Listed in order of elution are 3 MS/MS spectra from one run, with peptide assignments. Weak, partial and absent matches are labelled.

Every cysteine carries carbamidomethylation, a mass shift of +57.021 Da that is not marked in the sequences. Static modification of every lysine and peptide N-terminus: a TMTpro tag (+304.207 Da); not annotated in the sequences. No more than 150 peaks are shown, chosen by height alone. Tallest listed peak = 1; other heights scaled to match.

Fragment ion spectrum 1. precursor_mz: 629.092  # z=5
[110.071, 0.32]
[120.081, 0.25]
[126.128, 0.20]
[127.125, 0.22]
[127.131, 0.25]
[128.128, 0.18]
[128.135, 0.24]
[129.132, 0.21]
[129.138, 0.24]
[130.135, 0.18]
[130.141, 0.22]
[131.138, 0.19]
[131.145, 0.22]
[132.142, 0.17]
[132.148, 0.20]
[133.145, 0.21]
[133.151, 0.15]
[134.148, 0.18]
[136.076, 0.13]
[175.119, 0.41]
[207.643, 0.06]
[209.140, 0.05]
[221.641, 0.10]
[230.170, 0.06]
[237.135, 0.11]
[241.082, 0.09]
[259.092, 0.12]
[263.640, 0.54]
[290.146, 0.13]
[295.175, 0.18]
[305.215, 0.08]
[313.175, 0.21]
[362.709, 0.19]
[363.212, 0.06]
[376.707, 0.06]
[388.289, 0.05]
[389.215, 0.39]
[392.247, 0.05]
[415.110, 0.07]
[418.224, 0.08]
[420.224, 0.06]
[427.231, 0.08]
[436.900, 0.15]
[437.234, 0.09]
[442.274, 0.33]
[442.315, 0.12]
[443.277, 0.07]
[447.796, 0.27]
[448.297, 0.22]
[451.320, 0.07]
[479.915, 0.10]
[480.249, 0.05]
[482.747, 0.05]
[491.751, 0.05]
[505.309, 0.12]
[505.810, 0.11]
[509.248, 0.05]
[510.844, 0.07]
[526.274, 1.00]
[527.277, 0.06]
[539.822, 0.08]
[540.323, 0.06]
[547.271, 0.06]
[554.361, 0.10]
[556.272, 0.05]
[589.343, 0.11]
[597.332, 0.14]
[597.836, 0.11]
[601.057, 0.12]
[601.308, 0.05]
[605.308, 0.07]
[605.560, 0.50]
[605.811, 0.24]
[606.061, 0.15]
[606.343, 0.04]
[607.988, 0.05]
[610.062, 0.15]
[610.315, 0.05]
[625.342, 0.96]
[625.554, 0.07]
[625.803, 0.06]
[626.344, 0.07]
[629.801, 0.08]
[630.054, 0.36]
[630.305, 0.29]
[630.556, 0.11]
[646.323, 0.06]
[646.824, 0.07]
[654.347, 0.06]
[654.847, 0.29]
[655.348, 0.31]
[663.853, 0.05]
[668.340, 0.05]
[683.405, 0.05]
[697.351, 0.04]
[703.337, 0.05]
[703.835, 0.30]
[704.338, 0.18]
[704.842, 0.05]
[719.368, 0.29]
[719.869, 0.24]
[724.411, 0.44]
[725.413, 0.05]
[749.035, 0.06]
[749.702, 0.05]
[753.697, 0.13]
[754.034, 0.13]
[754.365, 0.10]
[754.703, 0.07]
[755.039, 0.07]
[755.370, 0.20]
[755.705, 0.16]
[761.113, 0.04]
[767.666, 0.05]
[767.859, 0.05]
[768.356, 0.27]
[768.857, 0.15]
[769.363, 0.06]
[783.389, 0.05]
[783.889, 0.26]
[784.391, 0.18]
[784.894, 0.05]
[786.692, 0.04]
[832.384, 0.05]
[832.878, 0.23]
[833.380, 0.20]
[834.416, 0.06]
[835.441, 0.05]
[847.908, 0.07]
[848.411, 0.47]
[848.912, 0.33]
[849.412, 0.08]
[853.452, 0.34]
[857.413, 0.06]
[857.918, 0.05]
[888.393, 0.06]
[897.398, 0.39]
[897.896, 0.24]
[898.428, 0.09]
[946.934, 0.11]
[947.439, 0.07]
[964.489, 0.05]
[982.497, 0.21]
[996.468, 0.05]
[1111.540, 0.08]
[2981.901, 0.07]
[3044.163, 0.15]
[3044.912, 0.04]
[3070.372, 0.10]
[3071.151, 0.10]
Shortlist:
1. HFYSS[Phospho]SES[Phospho]EEEEESHKK, probability 30%
2. HFYSS[Phospho]S[Phospho]ESEEEEESHKK, probability 30%
3. HFYSSS[Phospho]ES[Phospho]EEEEESHKK, probability 25%
Same sequence; the site is what is uncertain.
Fragment assignments (best match):
- 110.071: imm(H)
- 120.081: imm(F)
- 126.128: reporter
- 127.125: reporter
- 127.131: reporter
- 128.128: reporter
- 128.135: reporter
- 129.132: reporter
- 129.138: reporter
- 130.135: reporter
- 130.141: reporter
- 131.138: reporter
- 131.145: reporter
- 132.142: reporter
- 132.148: reporter
- 133.145: reporter
- 133.151: reporter
- 134.148: reporter
- 136.076: imm(Y)
- 221.641: b1^2+
- 295.175: b2^2+
- 305.215: whole tag
- 376.707: b3^2+
- 420.224: b4^2+
- 442.274: b1
- 442.315: y2^2+
- 443.277: b1 M+1
- 451.320: y1
- 510.844: y3^2+
- 554.361: y4^2+
- 589.343: b2
- 683.405: y6^2+
- 724.411: a3
- 725.413: a3 M+1

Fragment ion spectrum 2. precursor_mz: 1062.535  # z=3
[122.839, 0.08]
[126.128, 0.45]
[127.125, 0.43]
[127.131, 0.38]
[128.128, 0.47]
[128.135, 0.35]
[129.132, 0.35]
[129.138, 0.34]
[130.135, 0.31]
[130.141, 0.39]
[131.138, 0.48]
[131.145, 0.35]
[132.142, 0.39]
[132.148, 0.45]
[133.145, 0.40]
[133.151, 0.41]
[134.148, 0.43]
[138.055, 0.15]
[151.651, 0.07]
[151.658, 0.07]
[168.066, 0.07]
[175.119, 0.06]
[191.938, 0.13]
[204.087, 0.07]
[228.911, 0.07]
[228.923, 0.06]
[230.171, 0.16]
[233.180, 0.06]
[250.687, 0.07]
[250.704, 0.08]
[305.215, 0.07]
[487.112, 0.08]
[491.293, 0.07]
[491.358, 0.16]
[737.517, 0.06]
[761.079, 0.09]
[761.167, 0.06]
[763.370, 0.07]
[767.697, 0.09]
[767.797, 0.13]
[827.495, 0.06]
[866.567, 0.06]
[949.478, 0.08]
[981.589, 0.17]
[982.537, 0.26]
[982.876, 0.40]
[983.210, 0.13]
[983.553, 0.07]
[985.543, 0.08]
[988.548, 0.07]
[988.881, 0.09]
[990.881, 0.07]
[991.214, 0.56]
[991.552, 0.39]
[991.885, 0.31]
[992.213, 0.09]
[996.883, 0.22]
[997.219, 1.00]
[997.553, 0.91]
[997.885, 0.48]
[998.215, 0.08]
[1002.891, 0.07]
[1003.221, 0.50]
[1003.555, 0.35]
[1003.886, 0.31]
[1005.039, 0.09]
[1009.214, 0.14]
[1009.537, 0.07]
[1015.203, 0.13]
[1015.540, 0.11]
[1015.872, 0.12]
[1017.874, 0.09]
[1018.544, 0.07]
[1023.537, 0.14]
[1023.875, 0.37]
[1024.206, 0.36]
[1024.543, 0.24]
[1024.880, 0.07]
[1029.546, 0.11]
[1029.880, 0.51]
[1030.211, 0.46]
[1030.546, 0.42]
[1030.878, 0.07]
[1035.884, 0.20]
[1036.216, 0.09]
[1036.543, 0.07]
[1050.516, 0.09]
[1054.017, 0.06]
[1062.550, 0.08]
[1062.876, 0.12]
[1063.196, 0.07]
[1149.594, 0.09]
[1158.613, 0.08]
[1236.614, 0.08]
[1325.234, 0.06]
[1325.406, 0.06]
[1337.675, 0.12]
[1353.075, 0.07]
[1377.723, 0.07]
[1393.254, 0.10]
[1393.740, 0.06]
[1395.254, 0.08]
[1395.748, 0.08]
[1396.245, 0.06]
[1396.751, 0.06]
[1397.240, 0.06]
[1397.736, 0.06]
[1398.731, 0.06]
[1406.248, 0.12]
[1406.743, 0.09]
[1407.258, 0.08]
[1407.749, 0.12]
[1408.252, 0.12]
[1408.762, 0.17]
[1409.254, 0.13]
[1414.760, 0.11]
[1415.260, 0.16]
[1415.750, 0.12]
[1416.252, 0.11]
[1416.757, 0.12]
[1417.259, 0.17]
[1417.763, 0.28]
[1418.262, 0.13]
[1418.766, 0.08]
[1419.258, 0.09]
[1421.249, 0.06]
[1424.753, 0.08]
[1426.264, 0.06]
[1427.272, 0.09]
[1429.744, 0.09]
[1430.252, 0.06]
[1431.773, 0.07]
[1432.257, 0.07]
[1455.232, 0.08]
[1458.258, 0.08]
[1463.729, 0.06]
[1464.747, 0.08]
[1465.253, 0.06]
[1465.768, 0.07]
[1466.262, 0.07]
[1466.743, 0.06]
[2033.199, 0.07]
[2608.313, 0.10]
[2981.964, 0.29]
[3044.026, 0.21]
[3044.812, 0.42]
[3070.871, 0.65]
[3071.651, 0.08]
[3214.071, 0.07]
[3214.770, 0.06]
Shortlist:
1. KEDS[Phospho]KTS[Phospho]TSVTSVNQASTSR, probability 70%
2. KEDS[Phospho]KT[Phospho]STSVTSVNQASTSR, probability 15%
Same sequence; the site is what is uncertain.
Fragment assignments (best match):
- 126.128: reporter
- 127.125: reporter
- 127.131: reporter
- 128.128: reporter
- 128.135: reporter
- 129.132: reporter
- 129.138: reporter
- 130.135: reporter
- 130.141: reporter
- 131.138: reporter
- 131.145: reporter
- 132.142: reporter
- 132.148: reporter
- 133.145: reporter
- 133.151: reporter
- 134.148: reporter
- 175.119: y1
- 305.215: whole tag
- 491.293: b3^2+
- 737.517: b1
- 763.370: y7
- 866.567: b2
- 949.478: y9
- 981.589: b3
- 1029.880: prec-H3PO4^3+
- 1030.211: prec-H3PO4^3+ M+1
- 1030.546: prec-H3PO4^3+ M+2
- 1030.878: prec-H3PO4^3+ M+3
- 1050.516: y10
- 1054.017: y17-H3PO4^2+
- 1149.594: y11
- 1236.614: y12
- 1337.675: y13

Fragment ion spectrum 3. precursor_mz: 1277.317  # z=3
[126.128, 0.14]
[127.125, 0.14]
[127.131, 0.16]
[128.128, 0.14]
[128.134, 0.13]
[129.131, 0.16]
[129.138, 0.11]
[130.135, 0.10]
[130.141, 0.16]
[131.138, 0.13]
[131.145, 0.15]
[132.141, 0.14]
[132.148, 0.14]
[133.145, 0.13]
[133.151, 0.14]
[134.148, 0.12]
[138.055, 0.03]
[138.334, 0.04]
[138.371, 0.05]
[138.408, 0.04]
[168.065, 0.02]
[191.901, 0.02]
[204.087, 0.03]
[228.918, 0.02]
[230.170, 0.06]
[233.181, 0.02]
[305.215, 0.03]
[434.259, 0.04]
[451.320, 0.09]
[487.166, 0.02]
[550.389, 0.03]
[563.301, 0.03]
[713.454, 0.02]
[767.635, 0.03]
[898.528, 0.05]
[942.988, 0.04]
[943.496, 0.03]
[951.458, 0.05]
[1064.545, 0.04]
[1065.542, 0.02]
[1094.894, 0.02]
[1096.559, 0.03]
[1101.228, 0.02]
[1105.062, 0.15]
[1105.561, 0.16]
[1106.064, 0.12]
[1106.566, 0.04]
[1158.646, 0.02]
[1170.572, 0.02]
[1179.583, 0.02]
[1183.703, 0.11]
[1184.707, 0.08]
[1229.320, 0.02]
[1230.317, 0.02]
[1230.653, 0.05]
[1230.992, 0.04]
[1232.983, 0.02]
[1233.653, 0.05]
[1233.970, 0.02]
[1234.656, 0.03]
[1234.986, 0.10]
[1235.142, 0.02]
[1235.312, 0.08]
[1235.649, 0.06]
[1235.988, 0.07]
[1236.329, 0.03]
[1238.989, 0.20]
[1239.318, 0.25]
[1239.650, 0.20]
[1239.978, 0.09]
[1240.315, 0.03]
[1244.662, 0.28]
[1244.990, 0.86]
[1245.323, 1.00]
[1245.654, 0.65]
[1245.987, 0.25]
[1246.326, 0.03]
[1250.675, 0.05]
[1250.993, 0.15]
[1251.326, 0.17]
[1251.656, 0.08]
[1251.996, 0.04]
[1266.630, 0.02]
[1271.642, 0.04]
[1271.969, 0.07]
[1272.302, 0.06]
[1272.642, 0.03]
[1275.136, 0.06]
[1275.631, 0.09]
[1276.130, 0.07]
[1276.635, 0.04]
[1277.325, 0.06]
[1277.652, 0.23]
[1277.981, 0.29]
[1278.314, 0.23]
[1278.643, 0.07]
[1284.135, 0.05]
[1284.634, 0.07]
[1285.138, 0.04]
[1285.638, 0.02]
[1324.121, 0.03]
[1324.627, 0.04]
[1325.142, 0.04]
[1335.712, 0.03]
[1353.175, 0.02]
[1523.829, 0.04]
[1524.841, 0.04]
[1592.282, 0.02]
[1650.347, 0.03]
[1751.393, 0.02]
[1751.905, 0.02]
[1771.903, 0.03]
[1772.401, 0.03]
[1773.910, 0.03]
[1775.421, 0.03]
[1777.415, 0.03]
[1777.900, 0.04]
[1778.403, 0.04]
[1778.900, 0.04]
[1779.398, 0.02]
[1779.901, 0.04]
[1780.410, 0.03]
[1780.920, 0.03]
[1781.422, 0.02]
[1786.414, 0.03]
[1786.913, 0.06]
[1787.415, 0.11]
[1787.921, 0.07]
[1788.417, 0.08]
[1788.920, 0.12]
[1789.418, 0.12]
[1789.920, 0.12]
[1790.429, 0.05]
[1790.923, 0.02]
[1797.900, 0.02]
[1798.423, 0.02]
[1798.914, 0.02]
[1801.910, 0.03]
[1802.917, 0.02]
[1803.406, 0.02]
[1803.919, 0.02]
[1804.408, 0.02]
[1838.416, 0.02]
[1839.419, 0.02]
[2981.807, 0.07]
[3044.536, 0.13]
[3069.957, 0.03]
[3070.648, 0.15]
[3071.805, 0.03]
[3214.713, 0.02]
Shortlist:
1. EEATSELPGAERPGRPASS[Phospho]PQDATIGQYVK, probability 90%
2. EEATSELPGAERPGRPAS[Phospho]SPQDATIGQYVK, probability 10%
Same sequence; the site is what is uncertain.
Fragment assignments (best match):
- 126.128: reporter
- 127.125: reporter
- 127.131: reporter
- 128.128: reporter
- 128.134: reporter
- 129.131: reporter
- 129.138: reporter
- 130.135: reporter
- 130.141: reporter
- 131.138: reporter
- 131.145: reporter
- 132.141: reporter
- 132.148: reporter
- 133.145: reporter
- 133.151: reporter
- 134.148: reporter
- 305.215: whole tag
- 434.259: b1
- 451.320: y1
- 550.389: y2
- 563.301: b2
- 713.454: y3
- 898.528: y5
- 942.988: b15^2+
- 943.496: b15^2+ M+1
- 951.458: b6
- 1064.545: b7
- 1065.542: b7 M+1
- 1105.062: b19-H3PO4^2+
- 1105.561: b19-H3PO4^2+ M+1
- 1106.064: b19-H3PO4^2+ M+2
- 1106.566: b19-H3PO4^2+ M+3
- 1183.703: y8
- 1184.707: y8 M+1
- 1244.662: prec-H3PO4^3+
- 1244.990: prec-H3PO4^3+ M+1
- 1245.323: prec-H3PO4^3+ M+2
- 1245.654: prec-H3PO4^3+ M+3
- 1271.642: prec-NH3^3+
- 1271.969: prec-NH3^3+ M+1
- 1272.302: prec-NH3^3+ M+2
- 1272.642: prec-NH3^3+ M+3
- 1275.136: b22-H3PO4^2+
- 1275.631: b22-H3PO4^2+ M+1
- 1276.130: b22-H3PO4^2+ M+2
- 1276.635: b22-H3PO4^2+ M+3
- 1324.121: b22^2+
- 1324.627: b22^2+ M+1
- 1523.829: y11
- 1524.841: y11 M+1

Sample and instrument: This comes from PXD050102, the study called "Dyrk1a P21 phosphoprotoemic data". Organism: Mus musculus. Experimental condition: material: whole brain; time: postnatal day 21; extract: phosphopeptide immunoaffinity enrichment. Cleavage enzyme: trypsin. Fragmentation was carried out by HCD, with Orbitrap Fusion as the instrument.